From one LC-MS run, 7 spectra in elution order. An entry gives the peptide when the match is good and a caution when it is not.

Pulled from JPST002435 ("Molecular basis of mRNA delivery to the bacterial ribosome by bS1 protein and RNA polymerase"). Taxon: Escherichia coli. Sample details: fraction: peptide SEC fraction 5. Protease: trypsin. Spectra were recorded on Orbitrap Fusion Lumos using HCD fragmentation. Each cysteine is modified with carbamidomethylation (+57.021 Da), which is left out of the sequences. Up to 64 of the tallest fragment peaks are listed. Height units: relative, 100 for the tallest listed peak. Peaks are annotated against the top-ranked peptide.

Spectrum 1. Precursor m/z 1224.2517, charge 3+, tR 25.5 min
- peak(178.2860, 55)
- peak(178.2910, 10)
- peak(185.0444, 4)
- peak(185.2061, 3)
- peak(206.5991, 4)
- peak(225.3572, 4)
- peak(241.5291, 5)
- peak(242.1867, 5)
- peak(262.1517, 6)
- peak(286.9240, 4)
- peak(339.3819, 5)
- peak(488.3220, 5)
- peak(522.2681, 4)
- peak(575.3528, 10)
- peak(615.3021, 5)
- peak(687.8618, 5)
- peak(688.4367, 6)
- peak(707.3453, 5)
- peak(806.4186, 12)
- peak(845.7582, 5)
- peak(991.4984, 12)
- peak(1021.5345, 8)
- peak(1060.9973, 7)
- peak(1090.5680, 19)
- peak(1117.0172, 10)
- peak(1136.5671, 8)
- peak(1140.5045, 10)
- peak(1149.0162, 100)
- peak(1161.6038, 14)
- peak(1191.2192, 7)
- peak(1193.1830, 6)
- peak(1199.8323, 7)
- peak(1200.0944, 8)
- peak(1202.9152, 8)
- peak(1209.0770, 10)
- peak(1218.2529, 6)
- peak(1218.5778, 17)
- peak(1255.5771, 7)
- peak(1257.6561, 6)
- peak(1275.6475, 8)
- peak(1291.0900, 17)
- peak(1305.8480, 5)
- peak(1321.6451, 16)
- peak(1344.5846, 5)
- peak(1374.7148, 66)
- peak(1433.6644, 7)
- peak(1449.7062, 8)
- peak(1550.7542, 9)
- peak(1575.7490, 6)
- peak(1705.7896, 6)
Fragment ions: y2+ (262.15), y4+ (488.32), b5+ (522.27), y5+ (575.35), b15++ (687.86), y6+ (688.44), b7+ (707.35), b8+ (806.42), b10+ (991.50), y9+ (1021.53), b22++ (1061.00), b11+ (1090.57), y21-CH4SO++ (1117.02), y10+ (1136.57), y21-NH3++ (1140.50), y21++ (1149.02), b12+ (1161.60), p-CH4SO+++ (1202.92), p-H2O+++ (1218.25), p-NH3+++ (1218.58), y24++ (1255.58), b14+ (1275.65), y25++ (1291.09), y12+ (1321.65), b15+ (1374.71), y13+ (1449.71), y14+ (1550.75)
Interpretation: ALHEANAVGQVAGGVPAM(ox)CDGVTQGQDGM(ox)ELSLLSR - 90%

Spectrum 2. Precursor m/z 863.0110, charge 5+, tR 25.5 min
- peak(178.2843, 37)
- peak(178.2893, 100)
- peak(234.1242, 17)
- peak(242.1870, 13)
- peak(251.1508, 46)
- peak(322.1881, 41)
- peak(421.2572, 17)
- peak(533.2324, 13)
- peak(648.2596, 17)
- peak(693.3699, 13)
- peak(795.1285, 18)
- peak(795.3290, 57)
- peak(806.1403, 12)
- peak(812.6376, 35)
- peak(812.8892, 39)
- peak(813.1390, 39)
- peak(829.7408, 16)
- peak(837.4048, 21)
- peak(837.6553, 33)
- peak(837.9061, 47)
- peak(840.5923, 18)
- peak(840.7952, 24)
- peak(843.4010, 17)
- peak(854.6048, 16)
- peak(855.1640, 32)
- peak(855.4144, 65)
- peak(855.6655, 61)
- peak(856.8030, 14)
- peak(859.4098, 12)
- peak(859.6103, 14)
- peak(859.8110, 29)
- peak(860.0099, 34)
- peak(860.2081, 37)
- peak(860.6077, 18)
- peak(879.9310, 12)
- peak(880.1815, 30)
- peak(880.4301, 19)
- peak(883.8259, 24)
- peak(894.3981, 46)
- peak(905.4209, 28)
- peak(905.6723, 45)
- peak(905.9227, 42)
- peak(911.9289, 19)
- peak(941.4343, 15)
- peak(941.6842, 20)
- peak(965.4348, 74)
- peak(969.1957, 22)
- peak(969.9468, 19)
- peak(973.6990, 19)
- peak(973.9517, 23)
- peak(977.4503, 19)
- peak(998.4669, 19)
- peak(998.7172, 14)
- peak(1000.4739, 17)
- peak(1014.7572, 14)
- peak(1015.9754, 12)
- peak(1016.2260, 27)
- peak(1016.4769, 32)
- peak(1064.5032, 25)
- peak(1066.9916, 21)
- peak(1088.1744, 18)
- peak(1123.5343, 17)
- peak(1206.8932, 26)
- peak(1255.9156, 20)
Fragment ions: b2+ (251.15), b3+ (322.19), b4+ (421.26), y4+ (533.23), y5+ (648.26), b7+ (693.37), y6+ (795.33), y15++ (843.40), p-H2O^5 (859.41), p-NH3^5 (859.61), p-NH3^5 isotope (859.81), p-NH3^5 2nd isotope (860.01), p-NH3^5 3rd isotope (860.21), y7+ (894.40), y16++ (911.93), y8+ (965.43), y17++ (977.45), y9+ (1064.50), y28+++ (1088.17), y31+++ (1206.89)
Interpretation: IHAVQGSPCVETCQHALDQLIMHSQPTHAVAVFDDENR - 90%

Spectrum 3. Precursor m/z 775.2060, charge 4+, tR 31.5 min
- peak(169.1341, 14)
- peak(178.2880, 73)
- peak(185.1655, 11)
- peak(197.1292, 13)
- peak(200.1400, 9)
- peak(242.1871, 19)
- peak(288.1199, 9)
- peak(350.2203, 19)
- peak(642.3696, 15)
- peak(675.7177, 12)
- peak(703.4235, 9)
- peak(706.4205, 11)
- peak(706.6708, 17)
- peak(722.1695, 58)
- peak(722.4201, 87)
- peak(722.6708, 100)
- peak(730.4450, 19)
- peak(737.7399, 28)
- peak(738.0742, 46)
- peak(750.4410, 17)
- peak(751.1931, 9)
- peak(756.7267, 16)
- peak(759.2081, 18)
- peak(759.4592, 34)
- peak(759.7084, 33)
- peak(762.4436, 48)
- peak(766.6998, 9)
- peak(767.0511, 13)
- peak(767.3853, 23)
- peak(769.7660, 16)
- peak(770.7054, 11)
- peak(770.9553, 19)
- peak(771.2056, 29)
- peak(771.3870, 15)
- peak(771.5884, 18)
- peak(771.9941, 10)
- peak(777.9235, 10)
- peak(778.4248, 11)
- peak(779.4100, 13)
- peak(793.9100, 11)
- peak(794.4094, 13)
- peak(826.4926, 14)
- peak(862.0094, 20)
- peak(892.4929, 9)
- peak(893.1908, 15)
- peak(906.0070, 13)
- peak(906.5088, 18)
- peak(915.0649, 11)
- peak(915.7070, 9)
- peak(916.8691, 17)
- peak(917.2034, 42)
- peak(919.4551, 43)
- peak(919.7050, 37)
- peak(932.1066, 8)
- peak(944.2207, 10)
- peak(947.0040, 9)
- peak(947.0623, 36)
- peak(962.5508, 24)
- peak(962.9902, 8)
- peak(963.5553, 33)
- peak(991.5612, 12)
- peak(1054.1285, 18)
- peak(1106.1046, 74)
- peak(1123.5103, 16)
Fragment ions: a2+ (185.17), b3+ (350.22), y26++++ (722.17), y26++++ isotope (722.42), y26++++ 2nd isotope (722.67), y13-CH4SO++ (730.45), y27++++ (750.44), p-CH4SO++++ (759.21), p-CH4SO++++ isotope (759.46), p-CH4SO++++ 2nd isotope (759.71), y13++ (762.44), p-H2O++++ (770.71), p-NH3++++ (770.96), p-NH3++++ isotope (771.21), b7+ (779.41), y14++ (826.49), y15++ (862.01), b8+ (892.49), y24+++ (893.19), y17-CH4SO++ (915.06), y25+++ (916.87), y25+++ isotope (917.20), y17++ (947.06), y26+++ (962.55), b9+ (991.56), y19++ (1054.13)
Interpretation: VLHATQELVTLGLAKPILIGRPNVIEM(ox)R - 90%

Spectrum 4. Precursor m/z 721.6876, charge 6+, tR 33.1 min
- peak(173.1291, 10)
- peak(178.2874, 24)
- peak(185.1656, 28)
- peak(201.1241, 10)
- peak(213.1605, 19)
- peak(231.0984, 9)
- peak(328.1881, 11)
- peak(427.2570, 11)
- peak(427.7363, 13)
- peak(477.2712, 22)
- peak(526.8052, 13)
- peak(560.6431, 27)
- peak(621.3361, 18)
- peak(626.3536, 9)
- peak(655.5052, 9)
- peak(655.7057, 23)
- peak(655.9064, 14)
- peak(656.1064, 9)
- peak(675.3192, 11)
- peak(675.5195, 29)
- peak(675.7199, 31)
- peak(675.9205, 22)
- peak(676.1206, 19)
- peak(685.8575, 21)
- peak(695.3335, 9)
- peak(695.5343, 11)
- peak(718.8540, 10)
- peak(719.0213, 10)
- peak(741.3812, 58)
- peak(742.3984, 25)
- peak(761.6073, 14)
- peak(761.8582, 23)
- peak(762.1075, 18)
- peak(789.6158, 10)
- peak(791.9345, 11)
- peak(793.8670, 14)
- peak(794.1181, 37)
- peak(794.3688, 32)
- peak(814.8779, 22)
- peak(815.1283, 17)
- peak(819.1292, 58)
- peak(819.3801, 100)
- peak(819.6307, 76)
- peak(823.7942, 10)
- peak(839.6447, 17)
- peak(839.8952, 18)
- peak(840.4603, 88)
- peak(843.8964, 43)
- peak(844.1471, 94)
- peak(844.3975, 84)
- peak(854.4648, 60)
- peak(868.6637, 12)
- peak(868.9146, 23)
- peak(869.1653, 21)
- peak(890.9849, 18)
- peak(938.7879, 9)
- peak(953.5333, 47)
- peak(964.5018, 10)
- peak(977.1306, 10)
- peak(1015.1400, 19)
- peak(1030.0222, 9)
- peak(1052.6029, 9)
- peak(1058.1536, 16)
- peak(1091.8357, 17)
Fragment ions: a2+ (185.17), b2+ (213.16), b3+ (328.19), b4+ (427.26), y15+++ (560.64), y11++ (621.34), b6+ (626.35), y12++ (685.86), p-NH3^6 (718.85), p-NH3^6 isotope (719.02), b7+ (741.38), y13++ (742.40), y14++ (791.93), y15++ (840.46), b8+ (854.46), y16++ (890.98), b9+ (953.53), y17++ (964.50), y27+++ (1015.14), y18++ (1030.02), b10+ (1052.60), y28+++ (1058.15), y29+++ (1091.84)
Interpretation: LVDVAQDLVVTEDDCGTHEGIMM(ox)TPVIEGGDVKEPLRDR - 80%; or LVDVAQDLVVTEDDCGTHEGIM(ox)MTPVIEGGDVKEPLRDR - 10%

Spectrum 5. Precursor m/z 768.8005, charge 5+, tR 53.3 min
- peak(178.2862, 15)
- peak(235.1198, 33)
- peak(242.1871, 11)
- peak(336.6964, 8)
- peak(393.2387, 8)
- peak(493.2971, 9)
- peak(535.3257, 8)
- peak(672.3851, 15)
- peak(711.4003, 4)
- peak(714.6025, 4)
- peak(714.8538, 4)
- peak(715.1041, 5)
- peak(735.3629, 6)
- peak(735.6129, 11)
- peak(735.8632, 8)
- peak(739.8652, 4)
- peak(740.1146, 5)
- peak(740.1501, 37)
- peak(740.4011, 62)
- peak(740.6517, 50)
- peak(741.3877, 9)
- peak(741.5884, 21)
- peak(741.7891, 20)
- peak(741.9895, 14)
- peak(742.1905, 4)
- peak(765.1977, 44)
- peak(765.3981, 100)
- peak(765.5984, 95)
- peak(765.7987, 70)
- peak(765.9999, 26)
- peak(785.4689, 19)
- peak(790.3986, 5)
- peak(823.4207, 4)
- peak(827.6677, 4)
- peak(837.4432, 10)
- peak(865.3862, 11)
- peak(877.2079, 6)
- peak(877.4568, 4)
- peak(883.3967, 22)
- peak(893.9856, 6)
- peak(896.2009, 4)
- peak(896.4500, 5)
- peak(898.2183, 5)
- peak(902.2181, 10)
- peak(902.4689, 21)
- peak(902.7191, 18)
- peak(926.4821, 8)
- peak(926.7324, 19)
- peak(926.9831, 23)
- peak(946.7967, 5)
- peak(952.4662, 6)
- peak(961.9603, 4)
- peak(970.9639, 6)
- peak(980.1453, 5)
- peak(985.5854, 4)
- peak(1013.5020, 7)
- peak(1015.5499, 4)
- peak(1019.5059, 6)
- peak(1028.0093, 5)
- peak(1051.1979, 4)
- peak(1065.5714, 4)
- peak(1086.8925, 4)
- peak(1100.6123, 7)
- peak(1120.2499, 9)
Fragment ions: b2+ (235.12), y2-H2O+ (242.19), y6++ (336.70), y7++ (393.24), y9++ (493.30), y5+ (535.33), y6+ (672.39), y13++ (711.40), y33^5 (741.39), y33^5 isotope (741.59), y33^5 2nd isotope (741.79), y33^5 3rd isotope (741.99), p-H2O^5 (765.20), p-NH3^5 (765.40), p-NH3^5 isotope (765.60), p-NH3^5 2nd isotope (765.80), p-NH3^5 3rd isotope (766.00), y7+ (785.47), b14++ (790.40), y15++ (837.44), b8-H2O+ (865.39), b8+ (883.40), y16++ (893.99), b25+++ (952.47), b17-H2O++ (961.96), b17++ (970.96), y9+ (985.59), y19++ (1065.57), y29+++ (1086.89), y10+ (1100.61)
Interpretation: HPTFVEGDIRNEALMTEILHDHAIDTVIHFAGLK - 90%

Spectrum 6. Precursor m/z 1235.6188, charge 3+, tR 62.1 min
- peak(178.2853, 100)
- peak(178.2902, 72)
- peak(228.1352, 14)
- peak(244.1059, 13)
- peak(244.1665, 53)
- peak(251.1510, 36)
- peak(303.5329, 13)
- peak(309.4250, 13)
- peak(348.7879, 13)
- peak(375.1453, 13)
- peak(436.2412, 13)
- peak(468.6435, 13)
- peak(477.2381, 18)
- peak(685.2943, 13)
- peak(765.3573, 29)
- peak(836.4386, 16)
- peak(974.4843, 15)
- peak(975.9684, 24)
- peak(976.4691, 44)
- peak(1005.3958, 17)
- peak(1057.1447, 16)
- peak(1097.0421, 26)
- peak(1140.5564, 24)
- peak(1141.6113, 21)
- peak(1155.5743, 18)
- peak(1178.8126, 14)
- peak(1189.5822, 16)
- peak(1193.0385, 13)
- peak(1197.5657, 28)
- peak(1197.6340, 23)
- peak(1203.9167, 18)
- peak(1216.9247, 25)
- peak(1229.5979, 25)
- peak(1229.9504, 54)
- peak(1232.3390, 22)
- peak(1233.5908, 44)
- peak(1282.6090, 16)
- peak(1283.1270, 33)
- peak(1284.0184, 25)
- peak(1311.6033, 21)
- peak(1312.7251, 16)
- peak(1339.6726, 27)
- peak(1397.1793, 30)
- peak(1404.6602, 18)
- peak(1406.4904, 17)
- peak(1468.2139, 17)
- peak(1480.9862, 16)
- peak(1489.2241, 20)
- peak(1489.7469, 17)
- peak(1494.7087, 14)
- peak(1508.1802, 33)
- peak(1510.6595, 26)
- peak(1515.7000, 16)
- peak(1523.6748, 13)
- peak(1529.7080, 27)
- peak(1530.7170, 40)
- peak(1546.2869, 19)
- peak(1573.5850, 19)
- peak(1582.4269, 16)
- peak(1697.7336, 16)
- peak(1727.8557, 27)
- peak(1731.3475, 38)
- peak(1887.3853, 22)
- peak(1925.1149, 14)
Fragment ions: y2+ (244.17), b2+ (251.15), b18++ (975.97), b18++ isotope (976.47), y10+ (1141.61), b22++ (1197.57), y22++ (1197.63), p-NH3+++ (1229.95), b24++ (1282.61), b12+ (1311.60), b14+ (1523.67), y32++ (1727.86), b32++ (1731.35)
Interpretation: HLFTSESVSEGHPDKIADQISDAVLDAILEQDPK - 60%

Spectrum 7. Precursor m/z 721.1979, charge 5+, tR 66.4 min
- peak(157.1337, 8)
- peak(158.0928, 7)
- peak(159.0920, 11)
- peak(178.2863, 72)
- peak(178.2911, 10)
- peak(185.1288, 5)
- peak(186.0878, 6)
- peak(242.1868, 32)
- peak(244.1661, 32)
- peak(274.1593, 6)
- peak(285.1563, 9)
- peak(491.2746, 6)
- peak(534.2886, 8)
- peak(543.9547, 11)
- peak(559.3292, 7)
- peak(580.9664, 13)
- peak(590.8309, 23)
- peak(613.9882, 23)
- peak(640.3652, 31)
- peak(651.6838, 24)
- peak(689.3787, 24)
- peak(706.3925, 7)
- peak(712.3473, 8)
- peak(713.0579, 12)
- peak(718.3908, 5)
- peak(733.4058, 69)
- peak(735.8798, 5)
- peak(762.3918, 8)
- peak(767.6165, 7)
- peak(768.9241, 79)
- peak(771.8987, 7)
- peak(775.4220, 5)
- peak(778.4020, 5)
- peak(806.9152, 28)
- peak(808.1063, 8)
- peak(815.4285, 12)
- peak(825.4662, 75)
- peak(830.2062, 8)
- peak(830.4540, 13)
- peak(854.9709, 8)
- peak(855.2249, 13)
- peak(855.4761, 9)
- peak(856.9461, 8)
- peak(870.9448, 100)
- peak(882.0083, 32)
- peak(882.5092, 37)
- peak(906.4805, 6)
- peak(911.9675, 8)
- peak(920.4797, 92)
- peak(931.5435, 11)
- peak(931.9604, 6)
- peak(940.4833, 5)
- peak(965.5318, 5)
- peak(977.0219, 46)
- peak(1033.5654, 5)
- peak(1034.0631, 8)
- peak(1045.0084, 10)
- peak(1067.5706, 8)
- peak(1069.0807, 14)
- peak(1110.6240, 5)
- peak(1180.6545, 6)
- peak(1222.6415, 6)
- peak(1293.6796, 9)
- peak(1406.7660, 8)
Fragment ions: int IA-CO (157.13), a2+ (158.09), imm(W) (159.09), int IA (185.13), b2+ (186.09), y2+ (244.17), b3+ (285.16), y10++ (534.29), y5+ (559.33), b17+++ (580.97), y11++ (590.83), b18+++ (613.99), y12++ (640.37), b19+++ (651.68), b20+++ (689.38), b21+++ (713.06), y13++ (733.41), b14++ (735.88), b15-H2O++ (762.39), y14++ (768.92), b16++ (806.92), b23+++ (808.11), y15++ (825.47), b17++ (870.94), y16++ (882.01), y16++ isotope (882.51), b18-NH3++ (911.97), b18++ (920.48), y17++ (931.54), b19++ (977.02), b20++ (1033.57), b20++ isotope (1034.06), y10+ (1067.57), b21++ (1069.08), y11+ (1180.65)
Interpretation: NAVVNEIAHAHNISAAQVLLAWVISHQGVMAIPK - 90%